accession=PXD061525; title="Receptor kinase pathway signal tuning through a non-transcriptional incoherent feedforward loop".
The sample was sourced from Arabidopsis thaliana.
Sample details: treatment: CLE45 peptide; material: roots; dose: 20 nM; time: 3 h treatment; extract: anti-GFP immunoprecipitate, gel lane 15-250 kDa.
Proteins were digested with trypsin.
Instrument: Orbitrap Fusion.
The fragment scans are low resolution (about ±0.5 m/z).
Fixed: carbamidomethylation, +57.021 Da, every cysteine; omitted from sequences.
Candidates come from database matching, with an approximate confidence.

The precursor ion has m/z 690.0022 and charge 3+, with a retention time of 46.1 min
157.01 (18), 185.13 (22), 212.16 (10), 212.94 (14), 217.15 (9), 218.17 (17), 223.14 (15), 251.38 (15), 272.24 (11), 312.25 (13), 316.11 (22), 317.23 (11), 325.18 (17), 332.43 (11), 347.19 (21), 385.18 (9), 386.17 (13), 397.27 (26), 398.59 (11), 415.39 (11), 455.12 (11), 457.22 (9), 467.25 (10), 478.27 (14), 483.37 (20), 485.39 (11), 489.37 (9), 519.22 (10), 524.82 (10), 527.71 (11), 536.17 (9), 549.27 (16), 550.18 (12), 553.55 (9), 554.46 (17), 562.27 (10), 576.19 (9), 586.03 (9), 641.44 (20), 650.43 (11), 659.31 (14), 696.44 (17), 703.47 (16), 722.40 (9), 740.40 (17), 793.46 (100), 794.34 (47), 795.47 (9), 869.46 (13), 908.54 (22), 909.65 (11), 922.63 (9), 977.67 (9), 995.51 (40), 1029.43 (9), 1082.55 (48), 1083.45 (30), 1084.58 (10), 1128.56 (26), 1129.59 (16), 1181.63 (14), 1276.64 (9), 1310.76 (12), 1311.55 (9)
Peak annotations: {"218.17": "y2", "347.19": "y3", "478.27": "y4", "549.27": "y5", "696.44": "y6", "793.46": "y7", "908.54": "y8", "995.51": "y9", "1082.55": "y10", "1181.63": "y11", "1310.76": "y12", "185.13": "b2", "485.39": "b6", "659.31": "b8", "869.46": "b10-H2O", "397.27": "y7++ or b5-NH3", "794.34": "y7 M+1", "909.65": "y8 M+1", "1083.45": "y10 M+1"}
Best match: LAASAASSVEVSSDPFAMEAK, 0.99
Mass error: +0.8 ppm; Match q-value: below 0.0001; Precursor neutral mass: 2066.985 Da; Residues whose order the peaks leave open: L1-A2, A3-A6, A20-K21